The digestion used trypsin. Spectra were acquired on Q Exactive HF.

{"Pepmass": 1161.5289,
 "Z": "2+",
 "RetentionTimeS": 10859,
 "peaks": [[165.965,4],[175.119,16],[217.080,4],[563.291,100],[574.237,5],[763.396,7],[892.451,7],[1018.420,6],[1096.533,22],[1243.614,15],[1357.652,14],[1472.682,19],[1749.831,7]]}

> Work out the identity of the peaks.
175.119 -> y1; 563.291 -> y4; 763.396 -> y6; 892.451 -> y7; 1096.533 -> y9; 1243.614 -> y10; 1357.652 -> y11; 1472.682 -> y12; 574.237 -> b5; 217.080 -> int(SE)

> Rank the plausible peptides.
LDSEEYLDNFGFETVPYQR, almost certain

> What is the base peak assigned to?
m/z 563.291 is assigned as y4, that is, the last 4 residues (PYQR), charge 1+.

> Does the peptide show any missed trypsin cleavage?
None.